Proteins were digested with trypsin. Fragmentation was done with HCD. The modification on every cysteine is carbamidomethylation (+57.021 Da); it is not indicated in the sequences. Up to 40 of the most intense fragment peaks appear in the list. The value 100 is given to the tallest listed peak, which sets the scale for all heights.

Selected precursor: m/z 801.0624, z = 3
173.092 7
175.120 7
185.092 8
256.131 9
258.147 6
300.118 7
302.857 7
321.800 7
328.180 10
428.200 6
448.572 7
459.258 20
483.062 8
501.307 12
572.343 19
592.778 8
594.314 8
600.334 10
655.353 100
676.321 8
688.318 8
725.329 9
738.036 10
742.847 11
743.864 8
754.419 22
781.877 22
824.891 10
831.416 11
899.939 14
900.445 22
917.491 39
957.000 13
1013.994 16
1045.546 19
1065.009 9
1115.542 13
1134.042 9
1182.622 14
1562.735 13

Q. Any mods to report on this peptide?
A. No.

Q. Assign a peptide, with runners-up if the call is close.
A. {"ATTTDIHVHQDHQYVPQASPR": "99%"}

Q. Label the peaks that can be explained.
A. 173.092 b2 | 175.120 y1 | 185.092 internal SP | 256.131 b3-18 | 328.180 y6^2+ | 655.353 y6 | 742.847 b13^2+ | 754.419 y7 | 781.877 y13^2+ | 831.416 y14^2+ | 899.939 y15^2+ | 900.445 y15^2+ M+1 | 917.491 y8 | 1013.994 y17^2+ | 1045.546 y9 | 1562.735 y13

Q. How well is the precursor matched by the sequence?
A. The m/z calculates to 801.0596, so the error is +3.5 ppm.